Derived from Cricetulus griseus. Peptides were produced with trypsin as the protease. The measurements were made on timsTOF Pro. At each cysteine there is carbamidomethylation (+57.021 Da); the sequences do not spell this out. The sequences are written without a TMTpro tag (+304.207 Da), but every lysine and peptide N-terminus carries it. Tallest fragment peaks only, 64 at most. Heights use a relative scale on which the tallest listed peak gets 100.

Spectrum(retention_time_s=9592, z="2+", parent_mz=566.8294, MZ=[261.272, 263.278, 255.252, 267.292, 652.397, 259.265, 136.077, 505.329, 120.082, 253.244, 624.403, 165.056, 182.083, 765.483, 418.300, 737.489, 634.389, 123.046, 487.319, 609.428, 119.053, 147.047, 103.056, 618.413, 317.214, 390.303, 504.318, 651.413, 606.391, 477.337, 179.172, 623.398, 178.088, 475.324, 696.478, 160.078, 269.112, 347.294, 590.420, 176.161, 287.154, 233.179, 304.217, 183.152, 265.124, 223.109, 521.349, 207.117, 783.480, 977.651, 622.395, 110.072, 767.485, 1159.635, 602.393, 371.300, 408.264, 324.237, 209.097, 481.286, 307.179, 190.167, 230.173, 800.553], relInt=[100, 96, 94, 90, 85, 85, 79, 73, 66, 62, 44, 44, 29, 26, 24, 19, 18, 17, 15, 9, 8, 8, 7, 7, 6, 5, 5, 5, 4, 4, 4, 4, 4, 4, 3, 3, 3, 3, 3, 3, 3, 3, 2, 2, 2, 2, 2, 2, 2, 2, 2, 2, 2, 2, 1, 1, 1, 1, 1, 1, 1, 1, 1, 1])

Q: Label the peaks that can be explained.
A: 182.083 [y1] | 269.112 [y2] | 418.300 [b1] | 505.329 [b2] | 652.397 [b3] | 765.483 [b4] | 487.319 [b2-H2O] | 634.389 [b3-H2O] | 390.303 [a1] | 477.337 [a2] | 624.403 [a3] | 737.489 [a4] | 120.082 [immonium F] | 136.077 [immonium Y]

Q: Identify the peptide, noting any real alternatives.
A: LSFLVSY (99%)

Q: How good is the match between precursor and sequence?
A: theoretical_mz=566.8323; error=-5.1 ppm.